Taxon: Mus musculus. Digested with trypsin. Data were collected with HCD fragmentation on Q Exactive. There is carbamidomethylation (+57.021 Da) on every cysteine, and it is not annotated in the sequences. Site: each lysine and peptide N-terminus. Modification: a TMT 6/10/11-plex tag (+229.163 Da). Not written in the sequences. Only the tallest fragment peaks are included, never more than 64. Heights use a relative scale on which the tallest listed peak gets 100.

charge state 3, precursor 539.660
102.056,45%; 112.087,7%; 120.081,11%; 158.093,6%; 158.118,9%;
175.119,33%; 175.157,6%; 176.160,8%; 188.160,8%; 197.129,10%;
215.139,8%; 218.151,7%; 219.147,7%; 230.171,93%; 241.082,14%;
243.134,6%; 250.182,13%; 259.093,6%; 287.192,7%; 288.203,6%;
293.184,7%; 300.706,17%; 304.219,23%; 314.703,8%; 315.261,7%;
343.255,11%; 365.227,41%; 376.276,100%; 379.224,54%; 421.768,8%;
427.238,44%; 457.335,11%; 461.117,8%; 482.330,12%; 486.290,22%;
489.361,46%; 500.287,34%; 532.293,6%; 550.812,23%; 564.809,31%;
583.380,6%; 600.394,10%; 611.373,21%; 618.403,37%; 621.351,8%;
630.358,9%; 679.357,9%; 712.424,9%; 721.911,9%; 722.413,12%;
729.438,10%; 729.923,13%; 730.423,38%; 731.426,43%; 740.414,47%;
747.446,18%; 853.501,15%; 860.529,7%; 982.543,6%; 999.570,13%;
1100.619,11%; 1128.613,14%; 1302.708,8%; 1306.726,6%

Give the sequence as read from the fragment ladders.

The precursor appears at m/z 539.660 with charge 3+; its neutral mass is 1615.958 Da.

In the y series, reading runs from the C-terminus and begins at water plus a proton (19.018):
y1 376.276: +357.258 = K(+229.16)
y2 489.361: +113.085 = L/I
y3 618.403: +129.042 = E
y4 747.446: +129.043 = E
y5 860.529: +113.083 = L/I
MH+ - last y ion: 756.44 = a gap that this step does not resolve

b ions: N-terminus first, starting mass one proton (1.007):
b1 343.255: +342.248 = L/I with the terminal +229.16
b? 999.570: +656.315 = a gap that this step does not resolve
b? 1128.613: +129.043 = E
What is left from the last b ion to MH+ less water: 470.34 = perhaps K(+229.16) + L/I (order unknown)

Across the two ladders, b 343.255 to the complement of y 860.529: 414.19 = a gap that this step does not resolve

Reading, N- to C-terminus: L<gap 414.19>LEELK (unresolved stretches are given as masses). Mass does not tell L from I, so L stands for either.

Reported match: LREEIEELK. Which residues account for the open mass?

414.19 Da is REE, whose residues add up to 414.186.
The whole peptide comes to 1615.955 Da, against 1615.958 measured.

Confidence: almost certain, 99%
Fragment assignments: 376.276 is y1; 230.171 is intact tag; 379.224 is b4(2+); 740.414 is b4-NH3; 489.361 is y2; 102.056 is Imm-E; 730.423 is y4-NH3; 618.403 is y3; 500.287 is b6(2+); 564.809 is b7(2+); 550.812 is y7-H2O(2+); 486.290 is y6-H2O(2+); 611.373 is b3-NH3; 747.446 is y4; 853.501 is b5-NH3; 241.082 is internal EE-H2O; 1128.613 is b7; 999.570 is b6; 250.182 is b2(2+); 482.330 is b2-NH3; 343.255 is b1; 1100.619 is a7; 600.394 is y3-H2O; 729.438 is y4-H2O; 314.703 is b3(2+); 215.139 is internal EI-CO; 621.351 is b8(2+); 315.261 is a1; 860.529 is y5; 112.087 is Imm-R-NH3; 982.543 is b6-NH3; 259.093 is internal EE; 243.134 is internal EI